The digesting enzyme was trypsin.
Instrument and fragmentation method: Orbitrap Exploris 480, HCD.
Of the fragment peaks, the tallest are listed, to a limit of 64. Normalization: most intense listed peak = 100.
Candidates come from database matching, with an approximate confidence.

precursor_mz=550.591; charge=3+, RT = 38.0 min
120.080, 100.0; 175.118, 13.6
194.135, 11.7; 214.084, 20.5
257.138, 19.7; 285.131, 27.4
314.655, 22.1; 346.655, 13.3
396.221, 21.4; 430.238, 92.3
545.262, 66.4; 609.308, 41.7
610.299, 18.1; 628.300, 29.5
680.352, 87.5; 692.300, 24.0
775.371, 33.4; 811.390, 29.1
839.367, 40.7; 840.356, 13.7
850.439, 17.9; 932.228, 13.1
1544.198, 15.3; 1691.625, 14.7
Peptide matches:
1) HFPLNAMFM[Oxidation]N[Deamidated]GPTR [99%]
Modified residues: oxidation on M9 and deamidation on N10; Theoretical neutral mass: 1648.7490 Da; Intensity explained: 84%; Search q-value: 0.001; Stretches of unproven order: H1-F2, P3-N5, G11-T13
Assigned peaks:
y1 175.118
y4 430.238
y5 545.262
y6 692.300
y6^2+ 346.655
y7 839.367
b2 285.131
b5 609.308
b6 680.352
b7 811.390
y6-CH4SO 628.300
y6-CH4SO^2+ 314.655
y7-CH4SO 775.371
a2 257.138
int(PLNA) 396.221
imm F 120.080